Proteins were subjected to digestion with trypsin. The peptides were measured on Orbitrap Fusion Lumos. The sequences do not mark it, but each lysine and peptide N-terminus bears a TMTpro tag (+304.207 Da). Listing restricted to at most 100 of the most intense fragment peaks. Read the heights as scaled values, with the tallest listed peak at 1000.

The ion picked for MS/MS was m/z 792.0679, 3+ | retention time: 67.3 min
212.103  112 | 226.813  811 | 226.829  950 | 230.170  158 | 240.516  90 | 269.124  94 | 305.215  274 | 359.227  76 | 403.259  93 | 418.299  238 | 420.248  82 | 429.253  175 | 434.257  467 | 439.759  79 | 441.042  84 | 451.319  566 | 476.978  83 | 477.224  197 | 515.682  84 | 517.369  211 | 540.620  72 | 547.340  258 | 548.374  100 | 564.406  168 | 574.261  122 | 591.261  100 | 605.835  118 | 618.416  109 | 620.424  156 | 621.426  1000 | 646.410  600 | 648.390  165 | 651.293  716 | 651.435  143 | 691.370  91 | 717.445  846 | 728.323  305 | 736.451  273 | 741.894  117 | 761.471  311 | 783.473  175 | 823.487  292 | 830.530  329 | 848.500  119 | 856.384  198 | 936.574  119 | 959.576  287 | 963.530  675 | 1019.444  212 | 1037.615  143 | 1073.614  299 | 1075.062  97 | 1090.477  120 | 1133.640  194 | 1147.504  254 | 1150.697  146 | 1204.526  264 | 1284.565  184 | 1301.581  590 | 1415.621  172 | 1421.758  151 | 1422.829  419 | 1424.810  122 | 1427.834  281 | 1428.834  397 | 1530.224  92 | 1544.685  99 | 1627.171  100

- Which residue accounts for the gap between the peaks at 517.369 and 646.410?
  Gap of 129.041 observed, consistent with residue mass 129.043 for glutamate (E).

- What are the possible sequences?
  IVEALENPGGAYQHNGMNR
How sure: confident, 99%

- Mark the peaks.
  477.224 = y4, 591.261 = y5, 728.323 = y6, 856.384 = y7, 1019.444 = y8, 1090.477 = y9, 1147.504 = y10, 574.261 = y10(2+), 1204.526 = y11, 1301.581 = y12, 651.293 = y12(2+), 1415.621 = y13, 418.299 = b1, 517.369 = b2, 646.410 = b3, 717.445 = b4, 830.530 = b5, 959.576 = b6, 1073.614 = b7, 1284.565 = y12-NH3, 618.416 = a3, 212.103 = int. PGG, 269.124 = int. NPG, 305.215 = cleaved tag

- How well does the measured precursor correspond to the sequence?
  That is an error of -0.1 ppm, since the calculated m/z is 792.0679.

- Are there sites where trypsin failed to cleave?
  Zero missed sites.

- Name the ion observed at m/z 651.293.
  The ion observed at m/z 651.293 is y12(2+). It represents the last 12 residues (PGGAYQHNGMNR), charge 2+.

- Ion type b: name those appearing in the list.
  b1, b2, b3, b4, b5, b6 and b7.